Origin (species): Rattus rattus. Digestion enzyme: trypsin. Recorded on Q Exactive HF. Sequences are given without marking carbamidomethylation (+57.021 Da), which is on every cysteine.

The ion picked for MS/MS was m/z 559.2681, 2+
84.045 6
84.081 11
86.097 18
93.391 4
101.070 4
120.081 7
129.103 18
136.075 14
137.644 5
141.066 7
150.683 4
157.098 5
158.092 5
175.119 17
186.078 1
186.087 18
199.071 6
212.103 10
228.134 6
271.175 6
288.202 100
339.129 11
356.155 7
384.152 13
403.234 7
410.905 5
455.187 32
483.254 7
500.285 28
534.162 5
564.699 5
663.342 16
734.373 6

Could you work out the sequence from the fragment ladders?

The neutral mass is 1116.522 Da for the 2+ precursor at m/z 559.2681.

The y ions, taken from the C-terminus, build up from water plus a proton (19.018):
y1 175.119: +156.101 = R
y2 288.202: +113.083 = L/I
y3 403.234: +115.032 = D
y4 500.285: +97.051 = P
y5 663.342: +163.057 = Y
y6 734.373: +71.031 = A
Last y ion to whole peptide (MH+): 383.16 = a gap that this step does not resolve

The b series goes from the N-terminus, and its starting value is a proton (1.007):
b 199.071: +198.064 = a gap that this step does not resolve
b 384.152: +185.081 = a mass that would fit A + N, or G + Q
b 455.187: +71.035 = A

What the steps support is <gap 198.064><gap 185.081>AYPDLR; they leave the rest open. Any L could be I.

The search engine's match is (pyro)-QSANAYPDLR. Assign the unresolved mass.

(pyro)-QS accounts for the 198.064 gap (calc. 198.064).
AN accounts for the 185.081 gap (calc. 185.080).
Its calculated mass is 1116.520 Da, and the precursor gives 1116.522.

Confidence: 99%
Fragment matches:
  175.119 y1
  288.202 y2
  403.234 y3
  500.285 y4
  663.342 y5
  734.373 y6
  199.071 b2
  384.152 b4
  455.187 b5
  158.092 y1-NH3
  271.175 y2-NH3
  483.254 y4-NH3
  84.045 a1
  356.155 a4
  186.087 int(AN)
  86.097 imm(L/I)
  101.070 imm(Q)
  136.075 imm(Y)